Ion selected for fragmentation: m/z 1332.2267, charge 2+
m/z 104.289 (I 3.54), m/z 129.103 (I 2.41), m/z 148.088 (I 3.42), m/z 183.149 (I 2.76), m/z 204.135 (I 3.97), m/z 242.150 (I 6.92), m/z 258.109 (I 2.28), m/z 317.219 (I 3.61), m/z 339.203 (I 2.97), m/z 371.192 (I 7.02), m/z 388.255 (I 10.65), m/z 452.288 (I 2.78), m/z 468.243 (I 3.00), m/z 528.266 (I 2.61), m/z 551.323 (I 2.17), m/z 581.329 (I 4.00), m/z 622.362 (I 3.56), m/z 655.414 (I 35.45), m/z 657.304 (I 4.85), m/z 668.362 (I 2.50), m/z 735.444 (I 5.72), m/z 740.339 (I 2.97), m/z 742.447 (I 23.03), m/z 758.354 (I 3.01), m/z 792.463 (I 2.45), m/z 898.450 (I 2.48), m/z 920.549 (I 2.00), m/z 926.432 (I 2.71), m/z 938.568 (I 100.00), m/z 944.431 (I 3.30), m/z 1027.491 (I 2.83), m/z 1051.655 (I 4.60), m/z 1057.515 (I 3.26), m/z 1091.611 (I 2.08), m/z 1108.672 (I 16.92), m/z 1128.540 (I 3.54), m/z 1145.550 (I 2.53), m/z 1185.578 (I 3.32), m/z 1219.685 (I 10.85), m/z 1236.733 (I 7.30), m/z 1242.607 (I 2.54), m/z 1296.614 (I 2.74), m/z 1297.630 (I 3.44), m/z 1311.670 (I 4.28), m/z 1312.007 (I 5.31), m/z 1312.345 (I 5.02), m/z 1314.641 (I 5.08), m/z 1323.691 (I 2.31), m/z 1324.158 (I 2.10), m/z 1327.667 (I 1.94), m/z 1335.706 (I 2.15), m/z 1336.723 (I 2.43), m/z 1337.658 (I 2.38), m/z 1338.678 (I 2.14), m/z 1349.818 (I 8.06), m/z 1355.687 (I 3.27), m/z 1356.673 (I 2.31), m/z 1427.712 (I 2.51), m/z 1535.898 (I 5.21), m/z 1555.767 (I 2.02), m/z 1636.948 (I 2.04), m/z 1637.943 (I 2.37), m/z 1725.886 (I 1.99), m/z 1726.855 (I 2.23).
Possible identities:
- IQEPISTEETWLQGIPVSPGIALGK (0.99)
Formula: C121H195N29O38
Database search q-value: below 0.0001
Protein's organism: Akkermansia muciniphila
Observed mass: 2662.439 Da
Annotated peaks:
m/z 104.289 (I 3.54) "n/a", m/z 129.103 (I 2.41) "y1-H2O+", m/z 148.088 (I 3.42) "n/a", m/z 183.149 (I 2.76) "n/a", m/z 204.135 (I 3.97) "y2+", m/z 242.150 (I 6.92) "b2+", m/z 258.109 (I 2.28) "int. QE", m/z 317.219 (I 3.61) "y3+", m/z 339.203 (I 2.97) "int. PGIA", m/z 371.192 (I 7.02) "b3+", m/z 388.255 (I 10.65) "y4+", m/z 452.288 (I 2.78) "int. PGIAL", m/z 468.243 (I 3.00) "b4+", m/z 528.266 (I 2.61) "int. PISTE", m/z 551.323 (I 2.17) "int. PVSPGI", m/z 581.329 (I 4.00) "b5+", m/z 622.362 (I 3.56) "n/a", m/z 655.414 (I 35.45) "y7+", m/z 657.304 (I 4.85) "n/a", m/z 668.362 (I 2.50) "b6+", m/z 735.444 (I 5.72) "n/a", m/z 740.339 (I 2.97) "n/a", m/z 742.447 (I 23.03) "y8+", m/z 758.354 (I 3.01) "n/a", m/z 792.463 (I 2.45) "n/a", m/z 898.450 (I 2.48) "b8+", m/z 920.549 (I 2.00) "y10-H2O+", m/z 926.432 (I 2.71) "n/a", m/z 938.568 (I 100.00) "y10+", m/z 944.431 (I 3.30) "n/a", m/z 1027.491 (I 2.83) "b9+", m/z 1051.655 (I 4.60) "y11+", m/z 1057.515 (I 3.26) "n/a", m/z 1091.611 (I 2.08) "n/a", m/z 1108.672 (I 16.92) "y12+", m/z 1128.540 (I 3.54) "b10+", m/z 1145.550 (I 2.53) "n/a", m/z 1185.578 (I 3.32) "n/a", m/z 1219.685 (I 10.85) "n/a", m/z 1236.733 (I 7.30) "y13+", m/z 1242.607 (I 2.54) "n/a", m/z 1296.614 (I 2.74) "b11-H2O+", m/z 1297.630 (I 3.44) "n/a", m/z 1311.670 (I 4.28) "n/a", m/z 1312.007 (I 5.31) "n/a", m/z 1312.345 (I 5.02) "n/a", m/z 1314.641 (I 5.08) "n/a", m/z 1323.691 (I 2.31) "n/a", m/z 1324.158 (I 2.10) "n/a", m/z 1327.667 (I 1.94) "n/a", m/z 1335.706 (I 2.15) "n/a", m/z 1336.723 (I 2.43) "n/a", m/z 1337.658 (I 2.38) "n/a", m/z 1338.678 (I 2.14) "n/a", m/z 1349.818 (I 8.06) "y14+", m/z 1355.687 (I 3.27) "n/a", m/z 1356.673 (I 2.31) "n/a", m/z 1427.712 (I 2.51) "b12+", m/z 1535.898 (I 5.21) "y15+", m/z 1555.767 (I 2.02) "b13+", m/z 1636.948 (I 2.04) "y16+", m/z 1637.943 (I 2.37) "y16+ 13C", m/z 1725.886 (I 1.99) "b15+", m/z 1726.855 (I 2.23) "n/a".

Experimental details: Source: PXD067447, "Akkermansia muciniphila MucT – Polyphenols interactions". Species sampled: Akkermansia muciniphila ATCC BAA-835. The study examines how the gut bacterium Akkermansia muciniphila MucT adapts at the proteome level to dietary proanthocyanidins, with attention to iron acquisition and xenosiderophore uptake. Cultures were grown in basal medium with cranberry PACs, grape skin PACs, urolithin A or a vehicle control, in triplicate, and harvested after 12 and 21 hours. Sample conditions: strain: MucT (ATCC BAA-835); material: cells; medium: basal medium; treatment: vehicle control; time: 21 h. The digesting enzyme was trypsin. Spectra from Orbitrap Exploris 480, fragmentation method HCD.